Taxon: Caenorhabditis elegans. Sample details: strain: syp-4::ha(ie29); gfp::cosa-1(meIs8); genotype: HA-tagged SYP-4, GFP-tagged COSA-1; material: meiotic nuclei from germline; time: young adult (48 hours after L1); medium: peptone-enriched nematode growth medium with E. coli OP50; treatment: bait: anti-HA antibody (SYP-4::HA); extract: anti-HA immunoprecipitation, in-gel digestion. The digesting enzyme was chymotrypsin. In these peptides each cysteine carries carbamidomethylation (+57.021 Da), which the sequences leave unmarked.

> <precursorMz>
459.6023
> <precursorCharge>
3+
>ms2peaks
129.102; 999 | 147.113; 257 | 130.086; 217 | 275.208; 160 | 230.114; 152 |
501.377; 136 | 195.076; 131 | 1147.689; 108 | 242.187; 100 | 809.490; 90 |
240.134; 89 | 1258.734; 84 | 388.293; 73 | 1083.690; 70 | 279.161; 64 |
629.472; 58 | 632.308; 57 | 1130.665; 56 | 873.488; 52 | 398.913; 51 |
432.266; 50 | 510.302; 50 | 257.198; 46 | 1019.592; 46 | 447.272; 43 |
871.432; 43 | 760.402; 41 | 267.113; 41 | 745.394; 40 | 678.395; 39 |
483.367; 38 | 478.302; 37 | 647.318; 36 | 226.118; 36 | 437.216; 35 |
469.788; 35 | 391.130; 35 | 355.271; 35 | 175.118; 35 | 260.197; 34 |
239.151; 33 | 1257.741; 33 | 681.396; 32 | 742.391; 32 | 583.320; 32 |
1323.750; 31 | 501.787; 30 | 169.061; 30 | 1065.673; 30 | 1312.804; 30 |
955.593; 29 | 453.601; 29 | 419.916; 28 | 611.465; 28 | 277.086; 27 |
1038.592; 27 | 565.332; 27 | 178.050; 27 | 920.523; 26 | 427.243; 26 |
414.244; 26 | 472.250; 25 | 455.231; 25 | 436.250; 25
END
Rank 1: TQKNM[+15.9949]EKIIKK
Match confidence: 99%
Close rivals: none found
Modifications: oxidation on M5
Chemical formula: C59H109N17O18S
Explained intensity: 61%
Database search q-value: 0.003
From protein: Vitellogenin-6 (vit-6, P18948)
Residues: 738-748
Observed mass: 1375.785 Da
Peptide ends: one end was not made by the enzyme
Marked peaks: 147.11 [y(1)], 275.21 [y(2)], 388.29 [y(3)], 501.38 [y(4)], 629.47 [y(5)], 1019.59 [y(8)], 510.30 [y(8)++], 1147.69 [y(9)], 230.11 [b(2)], 472.25 [b(4)], 129.10 [y(1)-H2O], 130.09 [y(1)-NH3], 257.20 [y(2)-H2O], 483.37 [y(4)-H2O], 955.59 [y(8)-CH4SO], 478.30 [y(8)-CH4SO++], 501.79 [y(8)-NH3++], 1083.69 [y(9)-CH4SO], 1130.67 [y(9)-NH3], 1257.74 [y(10)-H2O], 1038.59 [b(9)-CH4SO], 453.60 [precursor-H2O+++], 355.27 [int KII], 391.13 [int NM[+15.9949]E]